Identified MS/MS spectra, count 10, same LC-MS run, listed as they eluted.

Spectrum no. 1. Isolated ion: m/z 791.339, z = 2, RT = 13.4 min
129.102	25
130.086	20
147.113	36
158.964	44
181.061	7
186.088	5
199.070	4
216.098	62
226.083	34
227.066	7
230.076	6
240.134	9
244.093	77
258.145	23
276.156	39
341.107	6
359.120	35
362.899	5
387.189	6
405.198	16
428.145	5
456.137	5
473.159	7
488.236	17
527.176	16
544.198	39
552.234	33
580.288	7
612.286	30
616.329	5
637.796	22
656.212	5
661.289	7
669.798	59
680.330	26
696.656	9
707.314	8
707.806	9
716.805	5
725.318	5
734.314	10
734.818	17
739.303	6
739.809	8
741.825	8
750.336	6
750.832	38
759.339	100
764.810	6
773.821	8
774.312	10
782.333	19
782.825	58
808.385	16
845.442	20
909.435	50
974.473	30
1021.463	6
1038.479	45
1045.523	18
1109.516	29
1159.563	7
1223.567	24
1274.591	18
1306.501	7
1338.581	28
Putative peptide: NEDNAETQKM[Oxidation]EEK (99%)
Chemical formula: C61H100N18O29S
Theoretical neutral mass: 1580.6624 Da
Interpreted peaks:
- 129.102: y1-H2O
- 130.086: y1-NH3
- 147.113: y1
- 186.088: internal NA
- 216.098: a2
- 226.083: b2-H2O
- 227.066: b2-NH3
- 230.076: internal DN
- 244.093: b2
- 258.145: y2-H2O
- 276.156: y2
- 341.107: b3-H2O
- 359.120: b3
- 387.189: y3-H2O
- 405.198: y3
- 456.137: b4-NH3
- 473.159: b4
- 488.236: y4-CH4SO
- 527.176: b5-NH3
- 544.198: b5
- 552.234: y4
- 612.286: y10++
- 616.329: y5-CH4SO
- 637.796: y11-CH4SO++
- 656.212: b6-NH3
- 661.289: y11-NH3++
- 669.798: y11++
- 680.330: y5
- 725.318: y12-H2O++
- 734.314: y12++
- 734.818: y12++ iso1
- 759.339: precursor-CH4SO++
- 782.333: precursor-H2O++
- 782.825: precursor-NH3++
- 808.385: y6
- 845.442: y7-CH4SO
- 909.435: y7
- 974.473: y8-CH4SO
- 1021.463: y8-NH3
- 1038.479: y8
- 1045.523: y9-CH4SO
- 1109.516: y9
- 1159.563: y10-CH4SO
- 1223.567: y10
- 1274.591: y11-CH4SO
- 1306.501: b11
- 1338.581: y11

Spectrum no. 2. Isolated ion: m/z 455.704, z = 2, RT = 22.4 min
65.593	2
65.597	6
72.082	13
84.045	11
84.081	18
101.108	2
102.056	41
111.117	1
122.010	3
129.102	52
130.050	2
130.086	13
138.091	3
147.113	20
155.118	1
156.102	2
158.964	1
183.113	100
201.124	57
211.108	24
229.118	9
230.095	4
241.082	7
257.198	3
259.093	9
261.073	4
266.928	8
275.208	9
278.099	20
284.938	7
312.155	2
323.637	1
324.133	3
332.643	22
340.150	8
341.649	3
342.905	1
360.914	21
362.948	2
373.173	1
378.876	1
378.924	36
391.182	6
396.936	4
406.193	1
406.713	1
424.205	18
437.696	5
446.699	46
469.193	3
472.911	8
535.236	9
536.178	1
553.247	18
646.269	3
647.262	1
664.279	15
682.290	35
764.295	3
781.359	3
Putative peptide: EVEEC[+45.9877]KK (90%)
Interpreted peaks:
- 72.082: imm. V
- 84.045: imm. E-H2O
- 84.081: imm. K-NH3
- 101.108: imm. K
- 102.056: a1
- 129.102: y1-H2O
- 130.086: y1-NH3
- 147.113: y1
- 201.124: a2
- 211.108: b2-H2O
- 229.118: b2
- 241.082: internal EE-H2O
- 257.198: y2-H2O
- 259.093: internal EE
- 275.208: y2
- 278.099: internal C[+45.9877]K
- 332.643: y5-H2O++
- 340.150: b3-H2O
- 341.649: y5++
- 391.182: y6++
- 406.193: y3-H2O
- 424.205: y3
- 446.699: precursor-H2O++
- 469.193: b4-H2O
- 535.236: y4-H2O
- 553.247: y4
- 664.279: y5-H2O
- 682.290: y5
- 764.295: b6
- 781.359: y6

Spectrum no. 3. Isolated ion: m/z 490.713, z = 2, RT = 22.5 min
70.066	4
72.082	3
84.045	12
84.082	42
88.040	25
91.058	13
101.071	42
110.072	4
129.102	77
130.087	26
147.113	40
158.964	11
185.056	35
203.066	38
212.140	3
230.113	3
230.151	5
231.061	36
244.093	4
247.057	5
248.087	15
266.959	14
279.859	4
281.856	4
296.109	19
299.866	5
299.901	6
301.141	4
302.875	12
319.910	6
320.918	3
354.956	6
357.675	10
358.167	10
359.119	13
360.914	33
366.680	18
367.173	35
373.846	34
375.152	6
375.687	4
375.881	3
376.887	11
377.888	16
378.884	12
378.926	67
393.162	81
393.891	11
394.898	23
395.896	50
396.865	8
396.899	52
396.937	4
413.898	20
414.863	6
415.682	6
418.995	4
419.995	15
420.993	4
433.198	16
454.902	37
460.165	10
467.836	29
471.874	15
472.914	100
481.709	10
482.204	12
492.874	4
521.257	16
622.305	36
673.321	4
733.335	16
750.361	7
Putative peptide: DDQTKPC[+45.9877]K (90%)
Interpreted peaks:
- 70.066: imm. P
- 84.045: imm. Q-NH3
- 84.082: imm. K-NH3
- 88.040: a1
- 101.071: imm. Q
- 129.102: y1-H2O
- 130.087: y1-NH3
- 147.113: y1
- 203.066: a2
- 231.061: b2
- 296.109: y2
- 359.119: b3
- 366.680: y6-H2O++
- 367.173: y6-NH3++
- 375.152: y3-H2O
- 375.687: y6++
- 393.162: y3
- 433.198: y7++
- 460.165: b4
- 481.709: precursor-H2O++
- 521.257: y4
- 622.305: y5
- 733.335: y6-NH3
- 750.361: y6

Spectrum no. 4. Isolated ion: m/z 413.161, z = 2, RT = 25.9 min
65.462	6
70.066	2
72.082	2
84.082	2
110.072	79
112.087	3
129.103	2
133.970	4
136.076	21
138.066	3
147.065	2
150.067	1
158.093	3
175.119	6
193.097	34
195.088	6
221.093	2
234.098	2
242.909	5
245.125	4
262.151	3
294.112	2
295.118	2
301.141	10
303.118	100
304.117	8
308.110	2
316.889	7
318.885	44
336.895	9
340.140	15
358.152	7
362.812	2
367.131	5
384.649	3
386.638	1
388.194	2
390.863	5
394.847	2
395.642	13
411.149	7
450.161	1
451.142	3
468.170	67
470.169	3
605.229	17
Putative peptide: GYHGC[+45.9877]SR (90%)
Interpreted peaks:
- 110.072: imm. H
- 112.087: imm. R-NH3
- 136.076: imm. Y
- 158.093: y1-NH3
- 175.119: y1
- 193.097: a2
- 195.088: internal HG
- 221.093: b2
- 245.125: y2-NH3
- 262.151: y2
- 294.112: y5-H2O++
- 303.118: y5++
- 340.140: b3-H2O
- 358.152: b3
- 384.649: y6++
- 411.149: y3
- 450.161: y4-H2O
- 451.142: y4-NH3
- 468.170: y4
- 605.229: y5

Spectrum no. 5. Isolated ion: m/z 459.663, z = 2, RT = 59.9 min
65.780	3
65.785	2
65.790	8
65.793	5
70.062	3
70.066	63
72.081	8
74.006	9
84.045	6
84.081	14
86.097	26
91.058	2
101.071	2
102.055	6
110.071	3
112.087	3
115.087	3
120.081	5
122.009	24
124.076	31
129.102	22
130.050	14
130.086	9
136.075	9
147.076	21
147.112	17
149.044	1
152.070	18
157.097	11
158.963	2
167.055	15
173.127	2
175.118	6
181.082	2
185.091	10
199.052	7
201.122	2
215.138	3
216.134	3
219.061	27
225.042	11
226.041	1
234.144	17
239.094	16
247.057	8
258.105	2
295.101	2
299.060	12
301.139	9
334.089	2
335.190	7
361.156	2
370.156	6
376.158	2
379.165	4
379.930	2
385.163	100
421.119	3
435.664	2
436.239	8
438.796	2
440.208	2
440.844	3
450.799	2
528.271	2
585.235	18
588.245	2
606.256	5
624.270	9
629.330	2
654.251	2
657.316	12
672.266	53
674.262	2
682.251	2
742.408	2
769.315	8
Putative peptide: C[+45.9877]PSC[+45.9877]TTSK (90%)
Interpreted peaks:
- 70.066: imm. P
- 84.081: imm. K-NH3
- 122.009: a1
- 129.102: y1-H2O
- 130.086: y1-NH3
- 147.112: y1
- 157.097: internal PS-CO
- 185.091: internal PS
- 216.134: y2-H2O
- 219.061: a2
- 234.144: y2
- 247.057: b2
- 334.089: b3
- 335.190: y3
- 376.158: y7-H2O++
- 385.163: y7++
- 436.239: y4
- 585.235: y5
- 654.251: y6-H2O
- 672.266: y6
- 769.315: y7

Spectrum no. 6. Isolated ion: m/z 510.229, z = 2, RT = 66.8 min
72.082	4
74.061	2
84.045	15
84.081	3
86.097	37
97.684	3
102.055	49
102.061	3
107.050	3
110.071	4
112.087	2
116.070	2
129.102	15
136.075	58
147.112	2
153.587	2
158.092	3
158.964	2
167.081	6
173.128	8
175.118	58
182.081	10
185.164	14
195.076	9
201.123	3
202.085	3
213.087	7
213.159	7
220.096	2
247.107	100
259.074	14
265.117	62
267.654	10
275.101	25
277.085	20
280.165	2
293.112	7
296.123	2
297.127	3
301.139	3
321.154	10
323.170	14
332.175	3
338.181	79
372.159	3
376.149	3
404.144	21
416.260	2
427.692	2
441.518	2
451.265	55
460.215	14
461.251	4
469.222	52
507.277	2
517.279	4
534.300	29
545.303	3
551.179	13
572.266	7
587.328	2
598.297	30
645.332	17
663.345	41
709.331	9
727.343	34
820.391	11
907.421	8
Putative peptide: EYEM[Oxidation]IYR (98%)
Chemical formula: C45H66N10O15S
Theoretical neutral mass: 1018.4430 Da
Interpreted peaks:
- 84.045: imm. E-H2O
- 86.097: imm. L/I
- 102.055: a1
- 112.087: imm. R-NH3
- 136.075: imm. Y
- 158.092: y1-NH3
- 175.118: y1
- 259.074: internal EM[Oxidation]-H2O
- 265.117: a2
- 275.101: b2-H2O
- 277.085: internal EM[Oxidation]
- 293.112: b2
- 321.154: y2-NH3
- 338.181: y2
- 404.144: b3-H2O
- 451.265: y3
- 534.300: y4-CH4SO
- 551.179: b4-H2O
- 598.297: y4
- 663.345: y5-CH4SO
- 709.331: y5-H2O
- 727.343: y5

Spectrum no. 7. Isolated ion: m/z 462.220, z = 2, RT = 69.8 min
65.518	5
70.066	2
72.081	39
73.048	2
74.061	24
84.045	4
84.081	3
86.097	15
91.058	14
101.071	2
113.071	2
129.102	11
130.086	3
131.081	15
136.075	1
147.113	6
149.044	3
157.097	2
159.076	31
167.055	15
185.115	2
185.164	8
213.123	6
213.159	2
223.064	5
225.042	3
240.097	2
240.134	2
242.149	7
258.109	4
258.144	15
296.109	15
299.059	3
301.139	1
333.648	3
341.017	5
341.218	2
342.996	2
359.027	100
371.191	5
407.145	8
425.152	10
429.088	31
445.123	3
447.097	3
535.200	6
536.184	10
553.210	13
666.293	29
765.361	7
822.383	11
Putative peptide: TGVIQEC[+45.9877]K (90%)
Interpreted peaks:
- 72.081: imm. V
- 74.061: a1
- 84.045: imm. E-H2O
- 84.081: imm. K-NH3
- 86.097: imm. L/I
- 101.071: imm. Q
- 129.102: y1-H2O
- 130.086: y1-NH3
- 131.081: a2
- 147.113: y1
- 157.097: internal GV
- 159.076: b2
- 185.164: internal VI-CO
- 213.159: internal VI
- 240.097: internal QE-H2O
- 240.134: b3-H2O
- 242.149: internal IQ
- 258.109: internal QE
- 258.144: b3
- 296.109: y2
- 333.648: y5++
- 341.218: internal VIQ
- 371.191: internal IQE
- 407.145: y3-H2O
- 425.152: y3
- 535.200: y4-H2O
- 536.184: y4-NH3
- 553.210: y4
- 666.293: y5
- 765.361: y6
- 822.383: y7

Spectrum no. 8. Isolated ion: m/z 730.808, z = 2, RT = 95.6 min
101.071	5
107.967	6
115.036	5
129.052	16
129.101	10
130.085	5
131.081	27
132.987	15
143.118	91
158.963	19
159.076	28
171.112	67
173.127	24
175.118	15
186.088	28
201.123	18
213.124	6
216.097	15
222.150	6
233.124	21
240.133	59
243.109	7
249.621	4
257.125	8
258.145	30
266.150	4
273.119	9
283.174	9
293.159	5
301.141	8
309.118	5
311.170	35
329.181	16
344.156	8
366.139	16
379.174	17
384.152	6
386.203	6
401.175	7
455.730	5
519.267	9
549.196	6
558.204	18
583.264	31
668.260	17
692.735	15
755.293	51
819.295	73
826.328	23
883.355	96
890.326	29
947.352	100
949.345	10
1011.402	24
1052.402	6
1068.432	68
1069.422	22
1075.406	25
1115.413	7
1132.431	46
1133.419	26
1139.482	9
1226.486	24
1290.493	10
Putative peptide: GISAGQGASC[+45.9877]GFGM[+15.9949]R (90%)
Species: Arabidopsis thaliana
Interpreted peaks:
- 101.071: imm. Q
- 131.081: internal SA-CO
- 143.118: a2
- 159.076: internal SA
- 171.112: b2
- 173.127: internal IS-CO
- 175.118: y1
- 186.088: internal GQ
- 201.123: internal IS
- 216.097: internal SAG
- 240.133: b3-H2O
- 243.109: internal GQG
- 257.125: internal AGQ
- 258.145: b3
- 311.170: b4-H2O
- 329.181: b4
- 344.156: internal SAGQ
- 379.174: y3
- 386.203: b5
- 519.267: y5-CH4SO
- 558.204: y11-NH3++
- 583.264: y5
- 668.260: y6-CH4SO
- 755.293: y7-CH4SO
- 819.295: y7
- 826.328: y8-CH4SO
- 883.355: y9-CH4SO
- 890.326: y8
- 947.352: y9
- 1068.432: y11-CH4SO
- 1075.406: y10
- 1115.413: y11-NH3
- 1132.431: y11
- 1290.493: y13

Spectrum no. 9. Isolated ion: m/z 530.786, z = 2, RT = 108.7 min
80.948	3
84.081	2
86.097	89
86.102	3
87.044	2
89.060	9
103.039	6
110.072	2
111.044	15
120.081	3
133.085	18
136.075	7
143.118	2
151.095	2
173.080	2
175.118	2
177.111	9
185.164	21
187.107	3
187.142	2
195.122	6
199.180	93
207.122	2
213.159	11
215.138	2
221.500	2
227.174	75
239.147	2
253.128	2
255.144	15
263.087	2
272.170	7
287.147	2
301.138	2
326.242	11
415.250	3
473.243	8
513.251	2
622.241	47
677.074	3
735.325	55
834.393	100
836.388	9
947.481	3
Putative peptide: IIVIC[+45.9877]SNPR (90%)
Species: Arabidopsis thaliana
Interpreted peaks:
- 86.097: imm. L/I
- 175.118: y1
- 185.164: internal IV-CO
- 199.180: a2
- 213.159: internal IV
- 227.174: b2
- 255.144: y2-NH3
- 263.087: internal IC[+45.9877]
- 272.170: y2
- 326.242: b3
- 473.243: y4
- 622.241: y5
- 735.325: y6
- 834.393: y7
- 947.481: y8

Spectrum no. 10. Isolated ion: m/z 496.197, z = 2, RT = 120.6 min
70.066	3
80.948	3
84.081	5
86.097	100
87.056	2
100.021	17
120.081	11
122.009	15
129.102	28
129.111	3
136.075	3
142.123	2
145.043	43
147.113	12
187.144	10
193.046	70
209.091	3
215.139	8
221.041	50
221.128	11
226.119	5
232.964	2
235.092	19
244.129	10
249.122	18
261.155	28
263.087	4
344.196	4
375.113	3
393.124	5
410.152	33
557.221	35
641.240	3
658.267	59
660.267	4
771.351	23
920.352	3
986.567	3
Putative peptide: AC[+45.9877]ITFC[+45.9877]NK (90%)
Species: Arabidopsis thaliana
Interpreted peaks:
- 84.081: imm. K-NH3
- 86.097: imm. L/I
- 87.056: imm. N
- 120.081: imm. F
- 129.102: y1-H2O
- 147.113: y1
- 187.144: internal IT-CO
- 193.046: a2
- 215.139: internal IT
- 221.041: b2
- 221.128: internal TF-CO
- 235.092: internal C[+45.9877]I-CO
- 244.129: y2-NH3
- 249.122: internal TF
- 261.155: y2
- 263.087: internal C[+45.9877]I
- 393.124: y3-NH3
- 410.152: y3
- 557.221: y4
- 641.240: y5-NH3
- 658.267: y5
- 771.351: y6
- 920.352: y7

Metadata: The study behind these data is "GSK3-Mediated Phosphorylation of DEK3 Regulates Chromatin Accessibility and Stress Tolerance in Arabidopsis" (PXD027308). The analysed material came from Arabidopsis thaliana. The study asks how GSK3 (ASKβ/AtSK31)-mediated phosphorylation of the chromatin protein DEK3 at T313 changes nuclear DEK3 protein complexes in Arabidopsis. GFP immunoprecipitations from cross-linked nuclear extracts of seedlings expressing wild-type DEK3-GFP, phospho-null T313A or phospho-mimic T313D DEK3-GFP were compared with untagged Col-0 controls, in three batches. Sample details: material: seedling nuclei; time: 10 days old; genotype: DEK3 T313A-GFP (phospho-null); treatment: GFP immunoprecipitation; extract: anti-GFP pull-down of cross-linked nuclear extract. Proteins were digested with trypsin. Which instrument and fragmentation? Q Exactive and HCD.